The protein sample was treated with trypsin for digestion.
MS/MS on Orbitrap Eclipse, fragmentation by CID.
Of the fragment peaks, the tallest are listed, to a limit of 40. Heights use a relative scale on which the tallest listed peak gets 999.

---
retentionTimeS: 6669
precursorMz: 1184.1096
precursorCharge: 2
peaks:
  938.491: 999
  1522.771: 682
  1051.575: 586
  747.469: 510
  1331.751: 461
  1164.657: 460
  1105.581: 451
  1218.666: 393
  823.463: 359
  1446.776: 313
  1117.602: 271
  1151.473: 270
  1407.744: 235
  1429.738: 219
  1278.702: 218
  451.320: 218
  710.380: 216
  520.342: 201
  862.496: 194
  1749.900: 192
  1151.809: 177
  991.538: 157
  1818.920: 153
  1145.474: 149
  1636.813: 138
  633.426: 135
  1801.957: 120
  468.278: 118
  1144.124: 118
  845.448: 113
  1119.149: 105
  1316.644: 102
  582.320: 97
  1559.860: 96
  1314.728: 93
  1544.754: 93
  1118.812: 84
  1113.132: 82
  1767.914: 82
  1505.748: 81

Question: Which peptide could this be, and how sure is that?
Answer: {"[TMTpro]-YNQIDILNEDNLS[Phospho]K[TMTpro]": "99%"}

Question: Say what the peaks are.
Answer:
451.32,y1
468.28,b1
520.34,y2-H3PO4
582.32,b2
633.43,y3-H3PO4
710.38,b3
747.47,y4-H3PO4
823.46,b4
845.45,y4
862.50,y5-H3PO4
938.49,b5
991.54,y6-H3PO4
1051.58,b6
1105.58,y7-H3PO4
1164.66,b7
1218.67,y8-H3PO4
1278.70,b8
1316.64,y8
1331.75,y9-H3PO4
1407.74,b9
1429.74,y9
1446.78,y10-H3PO4
1505.75,b10-NH3
1522.77,b10
1544.75,y10
1559.86,y11-H3PO4
1636.81,b11
1749.90,b12
1801.96,y13-H3PO4
1818.92,b13-H3PO4

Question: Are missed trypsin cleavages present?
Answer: Missed sites: 0.

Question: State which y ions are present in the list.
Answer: y1, y4, y8, y9 and y10.

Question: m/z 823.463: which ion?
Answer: The identity of the m/z 823.463 peak is b4: the first 4 residues (YNQI), charge 1+.